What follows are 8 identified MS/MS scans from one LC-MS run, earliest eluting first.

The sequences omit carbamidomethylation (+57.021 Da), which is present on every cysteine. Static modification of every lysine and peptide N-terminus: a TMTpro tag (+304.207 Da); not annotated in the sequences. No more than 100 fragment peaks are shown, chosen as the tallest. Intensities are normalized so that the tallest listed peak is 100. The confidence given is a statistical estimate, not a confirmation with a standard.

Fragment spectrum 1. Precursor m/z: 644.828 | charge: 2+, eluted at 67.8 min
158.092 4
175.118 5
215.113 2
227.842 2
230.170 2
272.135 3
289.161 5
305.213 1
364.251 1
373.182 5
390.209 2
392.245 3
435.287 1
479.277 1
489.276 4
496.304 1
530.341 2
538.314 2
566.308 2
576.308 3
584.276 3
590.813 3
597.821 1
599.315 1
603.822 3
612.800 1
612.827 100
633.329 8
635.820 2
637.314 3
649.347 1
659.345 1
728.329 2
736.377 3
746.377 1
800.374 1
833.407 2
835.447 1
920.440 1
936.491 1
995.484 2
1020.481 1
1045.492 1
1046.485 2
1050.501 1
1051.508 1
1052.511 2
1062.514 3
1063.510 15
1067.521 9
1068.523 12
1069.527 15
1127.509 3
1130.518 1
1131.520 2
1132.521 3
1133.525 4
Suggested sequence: SSSM[+15.9949]SVTGGR
Certainty: 0.99
Elemental formula: C44[13C]7H90N14[15N]2O20S | Share of listed intensity explained: 58%
Peak annotations:
| m/z | ion |
|---|---|
| 175.118 | y1 |
| 289.161 | y3 |
| 390.209 | y4 |
| 489.276 | y5 |
| 576.308 | y6 |
| 392.245 | b1 |
| 479.277 | b2 |
| 566.308 | b3 |
| 800.374 | b5 |
| 158.092 | y1-NH3 |
| 215.113 | y2-NH3 |
| 272.135 | y3-NH3 |
| 373.182 | y4-NH3 |
| 659.345 | y7-CH4SO |
| 746.377 | y8-CH4SO |
| 833.407 | y9-CH4SO |
| 649.347 | b4-CH4SO |
| 736.377 | b5-CH4SO |
| 835.447 | b6-CH4SO |
| 936.491 | b7-CH4SO |
| 364.251 | a1 |
| 538.314 | a3 |
| 612.827 | p-CH4SO++ |
| 635.820 | p-H2O++ |
| 305.213 | whole tag |

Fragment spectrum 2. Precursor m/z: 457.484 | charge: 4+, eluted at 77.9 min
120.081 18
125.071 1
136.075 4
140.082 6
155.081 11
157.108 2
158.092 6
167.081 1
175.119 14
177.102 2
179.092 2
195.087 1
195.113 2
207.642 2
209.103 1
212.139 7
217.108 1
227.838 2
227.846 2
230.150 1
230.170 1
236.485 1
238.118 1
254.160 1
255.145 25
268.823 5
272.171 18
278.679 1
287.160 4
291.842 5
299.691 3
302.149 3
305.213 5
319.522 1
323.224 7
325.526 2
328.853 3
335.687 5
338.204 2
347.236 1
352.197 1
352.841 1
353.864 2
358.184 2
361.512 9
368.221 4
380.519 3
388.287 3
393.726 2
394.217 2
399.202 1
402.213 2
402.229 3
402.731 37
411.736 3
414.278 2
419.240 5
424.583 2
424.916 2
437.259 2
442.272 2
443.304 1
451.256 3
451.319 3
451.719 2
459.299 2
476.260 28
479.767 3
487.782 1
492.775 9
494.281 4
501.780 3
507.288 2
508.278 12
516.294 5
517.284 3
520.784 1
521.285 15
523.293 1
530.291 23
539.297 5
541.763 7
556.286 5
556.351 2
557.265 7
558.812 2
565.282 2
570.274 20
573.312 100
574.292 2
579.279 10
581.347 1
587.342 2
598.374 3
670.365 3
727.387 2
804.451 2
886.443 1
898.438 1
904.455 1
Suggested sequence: HRHS[+79.9663]PTGPPGFPR
Certainty: 0.99
Elemental formula: C72[13C]7H121N24[15N]2O22P | Share of listed intensity explained: 67%
Peak annotations:
| m/z | ion |
|---|---|
| 175.119 | y1 |
| 272.171 | y2 |
| 419.240 | y3 |
| 476.260 | y4 |
| 573.312 | y5 |
| 287.160 | y5++ |
| 670.365 | y6 |
| 335.687 | y6++ |
| 727.387 | y7 |
| 442.272 | b1 |
| 598.374 | b2 |
| 299.691 | b2++ |
| 368.221 | b3++ |
| 451.719 | b4++ |
| 579.279 | b7++ |
| 157.108 | y1-H2O |
| 158.092 | y1-NH3 |
| 254.160 | y2-H2O |
| 255.145 | y2-NH3 |
| 402.213 | y3-NH3 |
| 556.286 | y5-NH3 |
| 581.347 | b2-NH3 |
| 804.451 | b4-H3PO4 |
| 402.731 | b4-H3PO4++ |
| 451.256 | b5-H3PO4++ |
| 501.780 | b6-H3PO4++ |
| 541.763 | b6-H2O++ |
| 530.291 | b7-H3PO4++ |
| 570.274 | b7-H2O++ |
| 414.278 | a1 |
| 155.081 | int GP |
| 195.113 | int PP |
| 302.149 | int PGF |
| 399.202 | int PPGF |
| 120.081 | immonium F |
| 305.213 | whole tag |

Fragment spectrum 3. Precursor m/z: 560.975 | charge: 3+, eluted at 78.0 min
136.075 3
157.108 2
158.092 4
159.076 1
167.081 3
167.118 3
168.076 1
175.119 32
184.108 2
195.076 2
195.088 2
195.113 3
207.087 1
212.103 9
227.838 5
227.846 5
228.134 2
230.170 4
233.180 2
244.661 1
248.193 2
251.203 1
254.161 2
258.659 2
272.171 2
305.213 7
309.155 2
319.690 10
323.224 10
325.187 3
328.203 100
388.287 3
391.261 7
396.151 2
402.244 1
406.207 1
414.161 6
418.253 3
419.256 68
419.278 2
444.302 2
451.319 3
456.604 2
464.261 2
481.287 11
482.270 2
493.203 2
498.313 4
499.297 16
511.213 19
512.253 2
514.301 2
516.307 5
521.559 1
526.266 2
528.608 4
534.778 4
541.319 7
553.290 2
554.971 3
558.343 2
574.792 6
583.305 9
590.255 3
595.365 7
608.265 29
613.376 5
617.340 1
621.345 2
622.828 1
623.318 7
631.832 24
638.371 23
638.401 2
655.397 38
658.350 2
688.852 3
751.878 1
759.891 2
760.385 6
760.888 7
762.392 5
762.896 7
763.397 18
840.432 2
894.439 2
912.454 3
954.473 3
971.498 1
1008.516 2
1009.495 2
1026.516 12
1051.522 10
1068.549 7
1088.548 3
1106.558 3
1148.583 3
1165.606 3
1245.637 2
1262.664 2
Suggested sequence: NPPPNSDPNLRR
Certainty: 0.99
Elemental formula: C65[13C]7H118N22[15N]2O22 | Share of listed intensity explained: 73%
Peak annotations:
| m/z | ion |
|---|---|
| 175.119 | y1 |
| 444.302 | y3 |
| 558.343 | y4 |
| 655.397 | y5 |
| 328.203 | y5++ |
| 971.498 | y8 |
| 1068.549 | y9 |
| 534.778 | y9++ |
| 1165.606 | y10 |
| 583.305 | y10++ |
| 1262.664 | y11 |
| 631.832 | y11++ |
| 419.256 | b1 |
| 516.307 | b2 |
| 1026.516 | b7 |
| 157.108 | y1-H2O |
| 158.092 | y1-NH3 |
| 541.319 | y4-NH3 |
| 638.371 | y5-NH3 |
| 319.690 | y5-NH3++ |
| 840.432 | y7-NH3 |
| 954.473 | y8-NH3 |
| 1051.522 | y9-NH3 |
| 526.266 | y9-NH3++ |
| 1148.583 | y10-NH3 |
| 574.792 | y10-NH3++ |
| 1245.637 | y11-NH3 |
| 622.828 | y11-H2O++ |
| 623.318 | y11-NH3++ |
| 1009.495 | b7-NH3 |
| 391.261 | a1 |
| 554.971 | p-H2O+++ |
| 167.118 | int PP-CO |
| 184.108 | int PN-CO |
| 195.113 | int PP |
| 212.103 | int PN |
| 228.134 | int NL |
| 309.155 | int PPN |
| 325.187 | int PNL |
| 406.207 | int PPPN |
| 414.161 | int PNSD |
| 481.287 | int PNLR |
| 511.213 | int PPNSD |
| 608.265 | int PPPNSD |
| 305.213 | whole tag |

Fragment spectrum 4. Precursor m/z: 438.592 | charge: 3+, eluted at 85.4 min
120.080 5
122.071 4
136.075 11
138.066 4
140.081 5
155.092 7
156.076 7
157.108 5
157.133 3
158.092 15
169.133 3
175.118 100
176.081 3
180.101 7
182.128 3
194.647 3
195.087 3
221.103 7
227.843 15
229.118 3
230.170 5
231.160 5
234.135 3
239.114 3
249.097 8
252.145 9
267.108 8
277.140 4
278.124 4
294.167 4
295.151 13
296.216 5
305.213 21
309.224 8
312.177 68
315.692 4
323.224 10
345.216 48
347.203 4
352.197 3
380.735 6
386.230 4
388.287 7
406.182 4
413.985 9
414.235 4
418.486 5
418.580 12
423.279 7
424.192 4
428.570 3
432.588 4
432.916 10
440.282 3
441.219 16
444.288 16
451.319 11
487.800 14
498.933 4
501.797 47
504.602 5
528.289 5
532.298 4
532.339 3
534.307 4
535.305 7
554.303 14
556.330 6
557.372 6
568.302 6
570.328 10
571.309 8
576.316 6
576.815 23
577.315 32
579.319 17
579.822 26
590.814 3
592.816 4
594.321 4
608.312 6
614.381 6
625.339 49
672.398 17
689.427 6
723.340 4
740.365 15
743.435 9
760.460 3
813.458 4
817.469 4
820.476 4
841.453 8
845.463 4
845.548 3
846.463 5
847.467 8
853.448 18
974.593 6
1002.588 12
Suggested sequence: RLDALEHR
Certainty: 0.99
Elemental formula: C50[13C]7H97N17[15N]2O16 | Share of listed intensity explained: 55%
Peak annotations:
| m/z | ion |
|---|---|
| 175.118 | y1 |
| 312.177 | y2 |
| 441.219 | y3 |
| 554.303 | y4 |
| 625.339 | y5 |
| 740.365 | y6 |
| 853.448 | y7 |
| 231.160 | b1++ |
| 689.427 | b3 |
| 345.216 | b3++ |
| 760.460 | b4 |
| 380.735 | b4++ |
| 1002.588 | b6 |
| 501.797 | b6++ |
| 570.328 | b7++ |
| 157.108 | y1-H2O |
| 158.092 | y1-NH3 |
| 294.167 | y2-H2O |
| 295.151 | y2-NH3 |
| 424.192 | y3-NH3 |
| 608.312 | y5-NH3 |
| 723.340 | y6-NH3 |
| 557.372 | b2-NH3 |
| 672.398 | b3-NH3 |
| 743.435 | b4-NH3 |
| 974.593 | a6 |
| 432.588 | p-H2O+++ |
| 432.916 | p-NH3+++ |
| 229.118 | int LD |
| 239.114 | int EH-CO |
| 249.097 | int EH-H2O |
| 267.108 | int EH |
| 305.213 | whole tag |

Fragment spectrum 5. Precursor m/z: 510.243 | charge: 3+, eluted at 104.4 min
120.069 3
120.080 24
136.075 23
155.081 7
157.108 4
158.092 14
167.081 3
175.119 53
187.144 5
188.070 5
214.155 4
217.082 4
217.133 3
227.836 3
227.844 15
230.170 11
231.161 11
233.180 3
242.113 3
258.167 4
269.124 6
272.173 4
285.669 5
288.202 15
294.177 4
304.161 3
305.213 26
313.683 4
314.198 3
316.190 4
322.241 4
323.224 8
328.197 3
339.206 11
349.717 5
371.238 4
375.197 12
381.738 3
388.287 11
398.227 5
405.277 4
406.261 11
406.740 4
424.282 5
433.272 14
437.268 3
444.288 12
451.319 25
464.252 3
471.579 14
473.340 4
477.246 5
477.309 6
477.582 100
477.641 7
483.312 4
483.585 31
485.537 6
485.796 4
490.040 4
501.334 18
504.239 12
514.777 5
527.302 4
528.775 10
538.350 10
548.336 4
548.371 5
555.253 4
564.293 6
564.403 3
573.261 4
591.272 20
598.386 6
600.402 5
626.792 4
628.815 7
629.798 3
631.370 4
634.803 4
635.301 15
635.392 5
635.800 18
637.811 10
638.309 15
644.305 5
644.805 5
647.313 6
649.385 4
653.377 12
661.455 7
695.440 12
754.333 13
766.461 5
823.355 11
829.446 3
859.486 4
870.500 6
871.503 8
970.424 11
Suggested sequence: RFS[+79.9663]YSEAER
Certainty: 0.99
Elemental formula: C57[13C]7H99N16[15N]2O23P | Share of listed intensity explained: 41%
Peak annotations:
| m/z | ion |
|---|---|
| 175.119 | y1 |
| 304.161 | y2 |
| 375.197 | y3 |
| 504.239 | y4 |
| 591.272 | y5 |
| 754.333 | y6 |
| 231.161 | b1++ |
| 157.108 | y1-H2O |
| 158.092 | y1-NH3 |
| 573.261 | y5-H2O |
| 823.355 | y7-H3PO4 |
| 970.424 | y8-H3PO4 |
| 339.206 | b3-H3PO4++ |
| 464.252 | b5-H3PO4++ |
| 528.775 | b6-H3PO4++ |
| 564.293 | b7-H3PO4++ |
| 628.815 | b8-H3PO4++ |
| 477.582 | p-H3PO4+++ |
| 120.080 | immonium F |
| 136.075 | immonium Y |
| 305.213 | whole tag |

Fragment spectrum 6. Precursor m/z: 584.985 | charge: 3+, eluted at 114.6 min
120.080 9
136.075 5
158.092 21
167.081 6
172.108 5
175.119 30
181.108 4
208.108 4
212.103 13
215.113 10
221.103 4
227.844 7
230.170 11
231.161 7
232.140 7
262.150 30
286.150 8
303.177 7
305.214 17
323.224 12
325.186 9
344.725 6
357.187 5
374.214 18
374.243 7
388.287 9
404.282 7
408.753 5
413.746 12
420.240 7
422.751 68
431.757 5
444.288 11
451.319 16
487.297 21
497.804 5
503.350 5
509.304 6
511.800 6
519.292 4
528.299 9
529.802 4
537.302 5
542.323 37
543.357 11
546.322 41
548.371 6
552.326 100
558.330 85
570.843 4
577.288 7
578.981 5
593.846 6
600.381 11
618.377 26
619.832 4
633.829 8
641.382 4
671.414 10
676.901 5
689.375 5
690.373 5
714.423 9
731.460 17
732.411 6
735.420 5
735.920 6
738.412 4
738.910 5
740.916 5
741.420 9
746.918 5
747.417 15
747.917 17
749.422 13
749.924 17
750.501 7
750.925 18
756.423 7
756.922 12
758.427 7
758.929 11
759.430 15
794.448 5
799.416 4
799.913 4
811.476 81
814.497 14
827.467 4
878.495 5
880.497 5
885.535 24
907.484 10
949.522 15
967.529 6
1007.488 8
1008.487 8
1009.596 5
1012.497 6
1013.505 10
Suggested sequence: RVQSS[+79.9663]PNLLAAGR
Certainty: 0.95
Elemental formula: C65[13C]7H127N22[15N]2O24P | Share of listed intensity explained: 41%
Peak annotations:
| m/z | ion |
|---|---|
| 175.119 | y1 |
| 232.140 | y2 |
| 303.177 | y3 |
| 374.214 | y4 |
| 487.297 | y5 |
| 600.381 | y6 |
| 714.423 | y7 |
| 811.476 | y8 |
| 231.161 | b1++ |
| 344.725 | b3++ |
| 577.288 | b7++ |
| 633.829 | b8++ |
| 690.373 | b9++ |
| 158.092 | y1-NH3 |
| 215.113 | y2-NH3 |
| 286.150 | y3-NH3 |
| 357.187 | y4-NH3 |
| 794.448 | y8-NH3 |
| 880.497 | y9-H3PO4 |
| 967.529 | y10-H3PO4 |
| 543.357 | b2-NH3 |
| 671.414 | b3-NH3 |
| 422.751 | b5-H3PO4++ |
| 528.299 | b7-H3PO4++ |
| 641.382 | b9-H3PO4++ |
| 676.901 | b10-H3PO4++ |
| 552.326 | p-H3PO4+++ |
| 578.981 | p-H2O+++ |
| 325.186 | int PNL |
| 509.304 | int PNLLA |
| 305.214 | whole tag |

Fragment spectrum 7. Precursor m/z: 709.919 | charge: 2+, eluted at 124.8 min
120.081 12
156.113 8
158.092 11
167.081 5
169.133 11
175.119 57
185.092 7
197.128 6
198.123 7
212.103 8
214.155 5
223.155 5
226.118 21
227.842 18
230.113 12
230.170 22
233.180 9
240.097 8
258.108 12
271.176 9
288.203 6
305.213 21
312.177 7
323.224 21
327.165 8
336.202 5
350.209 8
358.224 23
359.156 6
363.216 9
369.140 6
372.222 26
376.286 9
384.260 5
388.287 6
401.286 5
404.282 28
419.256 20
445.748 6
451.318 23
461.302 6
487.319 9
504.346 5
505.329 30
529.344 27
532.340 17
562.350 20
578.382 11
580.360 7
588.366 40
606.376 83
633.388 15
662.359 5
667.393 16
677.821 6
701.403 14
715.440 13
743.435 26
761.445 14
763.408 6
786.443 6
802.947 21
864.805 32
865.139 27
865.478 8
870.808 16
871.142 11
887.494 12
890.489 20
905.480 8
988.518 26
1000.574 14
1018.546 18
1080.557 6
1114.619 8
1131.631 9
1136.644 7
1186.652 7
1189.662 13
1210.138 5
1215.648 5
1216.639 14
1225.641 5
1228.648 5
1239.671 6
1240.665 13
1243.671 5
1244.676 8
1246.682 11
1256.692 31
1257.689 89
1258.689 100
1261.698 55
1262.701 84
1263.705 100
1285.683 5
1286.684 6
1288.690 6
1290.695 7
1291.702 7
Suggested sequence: NLTQEQLIR
Certainty: 0.99
Elemental formula: C55[13C]7H108N16[15N]2O19 | Share of listed intensity explained: 20%
Peak annotations:
| m/z | ion |
|---|---|
| 175.119 | y1 |
| 288.203 | y2 |
| 401.286 | y3 |
| 529.344 | y4 |
| 786.443 | y6 |
| 887.494 | y7 |
| 1000.574 | y8 |
| 419.256 | b1 |
| 532.340 | b2 |
| 633.388 | b3 |
| 761.445 | b4 |
| 890.489 | b5 |
| 1018.546 | b6 |
| 1131.631 | b7 |
| 158.092 | y1-NH3 |
| 271.176 | y2-NH3 |
| 384.260 | y3-NH3 |
| 743.435 | b4-H2O |
| 504.346 | a2 |
| 701.403 | p-NH3++ |
| 305.213 | whole tag |

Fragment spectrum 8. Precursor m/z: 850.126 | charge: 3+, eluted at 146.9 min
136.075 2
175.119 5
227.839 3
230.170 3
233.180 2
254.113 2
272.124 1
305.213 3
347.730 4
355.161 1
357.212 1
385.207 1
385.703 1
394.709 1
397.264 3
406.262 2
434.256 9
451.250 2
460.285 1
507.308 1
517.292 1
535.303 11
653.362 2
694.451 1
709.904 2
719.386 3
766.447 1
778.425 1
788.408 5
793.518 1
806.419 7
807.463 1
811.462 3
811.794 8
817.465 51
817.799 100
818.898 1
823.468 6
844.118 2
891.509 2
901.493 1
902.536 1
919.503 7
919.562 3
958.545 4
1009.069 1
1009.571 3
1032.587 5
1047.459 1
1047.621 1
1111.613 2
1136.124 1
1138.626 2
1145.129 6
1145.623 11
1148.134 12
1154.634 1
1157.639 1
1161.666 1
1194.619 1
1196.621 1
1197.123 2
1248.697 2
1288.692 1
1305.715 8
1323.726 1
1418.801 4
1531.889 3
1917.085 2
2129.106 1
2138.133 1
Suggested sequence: ETPSSILLGSNQGS[+79.9663]VSKR
Certainty: 0.99
Elemental formula: C93[13C]14H185N26[15N]4O38P | Share of listed intensity explained: 75%
Peak annotations:
| m/z | ion |
|---|---|
| 175.119 | y1 |
| 694.451 | y3 |
| 347.730 | y3++ |
| 793.518 | y4 |
| 397.264 | y4++ |
| 434.256 | b1 |
| 535.303 | b2 |
| 719.386 | b4 |
| 806.419 | b5 |
| 919.503 | b6 |
| 1032.587 | b7 |
| 919.562 | y6-H3PO4 |
| 460.285 | y6-H3PO4++ |
| 1047.621 | y7-H3PO4 |
| 1161.666 | y8-H3PO4 |
| 1248.697 | y9-H3PO4 |
| 1305.715 | y10-H3PO4 |
| 653.362 | y10-H3PO4++ |
| 1418.801 | y11-H3PO4 |
| 709.904 | y11-H3PO4++ |
| 1531.889 | y12-H3PO4 |
| 766.447 | y12-H3PO4++ |
| 958.545 | y16-H3PO4++ |
| 1009.069 | y17-H3PO4++ |
| 517.292 | b2-H2O |
| 788.408 | b5-H2O |
| 901.493 | b6-H2O |
| 406.262 | a1 |
| 507.308 | a2 |
| 778.425 | a5 |
| 891.509 | a6 |
| 817.465 | p-H3PO4+++ |
| 844.118 | p-H2O+++ |
| 254.113 | int PSS-H2O |
| 272.124 | int PSS |
| 385.207 | int PSSI |
| 305.213 | whole tag |
| 817.799 | p-H3PO4+++ 13C |
| 1009.571 | y17-H3PO4++ 13C |

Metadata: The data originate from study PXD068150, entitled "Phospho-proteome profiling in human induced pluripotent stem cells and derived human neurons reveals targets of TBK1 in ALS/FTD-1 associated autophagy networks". Derived from Homo sapiens. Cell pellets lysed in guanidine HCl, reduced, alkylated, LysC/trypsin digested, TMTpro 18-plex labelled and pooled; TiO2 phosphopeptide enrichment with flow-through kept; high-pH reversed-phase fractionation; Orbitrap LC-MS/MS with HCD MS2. The sample: method: TMTpro 18-plex, Orbitrap HCD MS2. Enzymatic digestion was performed using trypsin. The fragments were produced by HCD.